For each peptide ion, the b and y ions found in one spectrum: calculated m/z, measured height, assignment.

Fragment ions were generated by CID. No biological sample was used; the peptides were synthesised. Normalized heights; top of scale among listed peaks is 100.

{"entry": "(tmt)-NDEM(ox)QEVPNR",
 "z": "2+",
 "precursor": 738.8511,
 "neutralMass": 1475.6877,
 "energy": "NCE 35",
 "x": [386.215,459.240,485.283,588.283,992.419,1018.462,1091.488],
 "i": [33,67,100,17,67,33,67],
 "label": ["y3","b2","y4","b3","b6","y8","b7"]}

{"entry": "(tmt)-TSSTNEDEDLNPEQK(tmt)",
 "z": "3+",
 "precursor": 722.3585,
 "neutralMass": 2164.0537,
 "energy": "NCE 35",
 "x": [331.218,365.718,376.276,418.250,422.740,479.282,504.334,505.282,536.795,601.317,606.330,633.377,658.830,730.430,780.373,830.897,844.473,849.415,874.413,917.929,957.557,964.442,1072.584,1093.485,1208.512,1321.596,1435.639],
 "i": [7,60,38,2,22,3,35,12,4,6,10,13,11,100,2,7,34,17,4,3,4,6,4,13,25,19,36],
 "label": ["b1","y4^2","y1","b2","y5^2","y6^2","y2","b3","y7^2","y8^2","b4","y3","y9^2","y4","y11^2","y12^2","y5","b6","y13^2","y14^2","y6","b7","y7","b8","b9","b10","b11"]}

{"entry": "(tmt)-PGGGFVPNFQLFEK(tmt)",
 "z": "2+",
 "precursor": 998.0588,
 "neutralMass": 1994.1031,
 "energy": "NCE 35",
 "x": [376.276,384.244,441.266,498.287,505.318,626.350,645.356,652.387,675.885,744.424,765.471,834.951,841.477,893.529,955.520,1040.598,1102.588,1154.641,1230.647,1251.693,1343.731,1350.762,1490.799,1497.830,1554.852,1611.873,1619.842,1668.895],
 "i": [20,3,4,9,13,2,53,19,1,69,13,14,3,8,38,7,6,13,10,100,10,12,8,3,4,3,15,8],
 "label": ["y1","b2","b3","b4","y2","y8^2","b5","y3","y9^2","b6","y4","y13^2","b7","y5","b8","y6","b9","y7","b10","y8","b11","y9","b12","y10","y11","y12","b13","y13"]}

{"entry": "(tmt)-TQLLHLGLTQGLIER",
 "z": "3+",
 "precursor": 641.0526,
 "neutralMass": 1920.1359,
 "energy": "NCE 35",
 "x": [304.162,417.246,459.276,493.785,530.330,572.361,587.351,603.874,618.857,667.903,675.399,685.445,696.414,715.410,752.956,795.970,809.498,816.457,822.503,874.019,929.541,935.588,986.563,1099.647,1236.706],
 "i": [3,9,9,2,8,29,33,17,20,17,2,100,15,26,11,3,12,50,21,20,17,2,91,32,3],
 "label": ["y2","y3","b2","y9^2","y4","b3","y5","b9^2","y11^2","b10^2","y12^2","b4","b11^2","y6","b12^2","y14^2","b13^2","y7","b5","b14^2","y8","b6","y9","y10","y11"]}

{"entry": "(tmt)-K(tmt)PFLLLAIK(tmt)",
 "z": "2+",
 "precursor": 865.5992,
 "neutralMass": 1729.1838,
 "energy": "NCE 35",
 "x": [376.276,472.820,489.360,529.362,560.397,585.904,587.428,621.423,673.481,677.965,684.481,786.565,831.549,899.649,944.633,1046.718,1057.717,1143.770,1170.802,1241.839,1354.923],
 "i": [30,5,18,8,20,14,81,23,12,11,2,24,4,4,8,2,13,100,17,21,21],
 "label": ["y1","b4^2","y2","b5^2","y3","b6^2","b1","b7^2","y4","b8^2","b2","y5","b3","y6","b4","y7","b5","y8","b6","b7","b8"]}

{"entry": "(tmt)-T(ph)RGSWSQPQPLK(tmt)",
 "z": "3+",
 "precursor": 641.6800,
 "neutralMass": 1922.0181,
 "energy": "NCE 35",
 "x": [293.710,357.739,376.276,406.266,411.184,449.213,470.295,489.360,492.729,513.811,556.758,567.285,586.413,605.284,606.851,624.307,669.314,678.877,711.339,714.471,717.840,756.928,774.382,811.524,897.418,939.582,1026.615,1112.509],
 "i": [3,3,19,17,3,4,2,7,3,4,29,3,100,7,7,17,50,1,3,4,5,11,5,46,2,2,2,12],
 "label": ["y3^2","y4^2","y1","y5^2","b1","b5^2","y6^2","y2","b6^2","y7^2","b7^2","b2","y3","b8^2","y8^2","b3","b9^2","y10^2","b4","y4","b10^2","y11^2","b11^2","y5","b5","y6","y7","b7"]}